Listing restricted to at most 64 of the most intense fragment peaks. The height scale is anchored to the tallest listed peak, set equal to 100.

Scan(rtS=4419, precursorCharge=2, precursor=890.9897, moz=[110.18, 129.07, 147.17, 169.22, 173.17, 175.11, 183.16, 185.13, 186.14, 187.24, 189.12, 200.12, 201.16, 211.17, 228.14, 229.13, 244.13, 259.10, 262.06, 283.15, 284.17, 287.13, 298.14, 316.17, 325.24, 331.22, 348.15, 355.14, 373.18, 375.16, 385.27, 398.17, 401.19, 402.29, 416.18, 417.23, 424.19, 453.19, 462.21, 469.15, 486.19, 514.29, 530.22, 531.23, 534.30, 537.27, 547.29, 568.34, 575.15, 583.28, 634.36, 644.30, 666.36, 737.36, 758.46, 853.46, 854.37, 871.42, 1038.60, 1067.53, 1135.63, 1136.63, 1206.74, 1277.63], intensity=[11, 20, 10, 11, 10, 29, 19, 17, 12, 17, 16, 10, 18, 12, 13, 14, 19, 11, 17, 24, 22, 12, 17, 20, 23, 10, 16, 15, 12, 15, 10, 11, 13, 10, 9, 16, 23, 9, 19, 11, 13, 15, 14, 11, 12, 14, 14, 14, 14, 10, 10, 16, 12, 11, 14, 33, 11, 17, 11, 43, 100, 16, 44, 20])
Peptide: TSLDSPLPVQVIEASPK [likely, 65%]; else TSLDSPLPVQVLEASPK [unlikely, 35%]
Neutral mass: 1779.965 Da
Peak labels (best match):
* 129.07 = y1-H2O+
* 147.17 = y1+
* 189.12 = b2+
* 244.13 = y2+
* 331.22 = y3+
* 417.23 = b4+
* 486.19 = b5-H2O+
* 531.23 = y5+
* 534.30 = y10++
* 583.28 = b6-H2O+
* 644.30 = y6+
* 853.46 = y8-H2O+
* 871.42 = y8+
* 1038.60 = b10+
* 1067.53 = y10+
* 1277.63 = y12+

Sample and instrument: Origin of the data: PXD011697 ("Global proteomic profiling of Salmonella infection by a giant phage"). The biological source of the sample is Salmonella phage SPN3US. Sample conditions: material: cells; medium: M9CA medium with glucose. enzyme=trypsin. Data acquired on Orbitrap Fusion Lumos. Expect fragment mass errors of up to 0.5 m/z.